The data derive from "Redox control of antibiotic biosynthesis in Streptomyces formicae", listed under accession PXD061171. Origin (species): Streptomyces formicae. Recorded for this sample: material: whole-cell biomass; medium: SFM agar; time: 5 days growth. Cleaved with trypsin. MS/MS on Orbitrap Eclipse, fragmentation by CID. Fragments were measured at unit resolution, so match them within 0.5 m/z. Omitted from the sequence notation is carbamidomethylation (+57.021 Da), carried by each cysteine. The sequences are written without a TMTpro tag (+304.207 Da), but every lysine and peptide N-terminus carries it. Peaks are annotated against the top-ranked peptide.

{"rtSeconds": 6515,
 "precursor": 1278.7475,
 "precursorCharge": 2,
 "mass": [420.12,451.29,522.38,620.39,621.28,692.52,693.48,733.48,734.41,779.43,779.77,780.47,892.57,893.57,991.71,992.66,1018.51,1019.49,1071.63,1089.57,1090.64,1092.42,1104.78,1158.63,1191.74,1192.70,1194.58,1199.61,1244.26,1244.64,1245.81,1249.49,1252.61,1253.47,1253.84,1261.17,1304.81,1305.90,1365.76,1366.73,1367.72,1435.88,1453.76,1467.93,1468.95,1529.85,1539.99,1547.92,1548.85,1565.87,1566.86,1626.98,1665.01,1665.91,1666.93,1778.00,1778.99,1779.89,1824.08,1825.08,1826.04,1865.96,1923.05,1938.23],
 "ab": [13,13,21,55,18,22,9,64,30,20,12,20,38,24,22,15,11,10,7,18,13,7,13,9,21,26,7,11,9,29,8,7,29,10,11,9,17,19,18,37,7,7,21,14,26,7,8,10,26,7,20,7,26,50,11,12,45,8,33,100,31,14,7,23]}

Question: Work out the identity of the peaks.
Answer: 420.12 = b1+, 451.29 = y1+, 522.38 = y2+, 620.39 = b3+, 621.28 = b3+ 13C, 692.52 = y4+, 693.48 = y4+ 13C, 733.48 = b4+, 734.41 = b4+ 13C, 779.43 = y5+, 892.57 = y6+, 893.57 = y6+ 13C, 991.71 = y7+, 992.66 = y7+ 13C, 1018.51 = b7+, 1071.63 = b8-H2O+, 1089.57 = b8+, 1090.64 = b8+ 13C, 1104.78 = y8+, 1191.74 = y9+, 1252.61 = b9+, 1253.47 = b9+ 13C, 1304.81 = y10+, 1365.76 = b10+, 1467.93 = y11+, 1547.92 = b12-H2O+, 1565.87 = b12+, 1665.01 = b13+, 1778.00 = b14+, 1824.08 = y15+

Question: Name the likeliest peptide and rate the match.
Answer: {"DAELPTSAYLSLVLSGIAK": 0.99}

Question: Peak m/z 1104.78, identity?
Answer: What appears at m/z 1104.78 is y8+, namely the last 8 residues (LVLSGIAK), charge 1+.

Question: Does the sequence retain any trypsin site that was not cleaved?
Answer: Missed cleavages: none.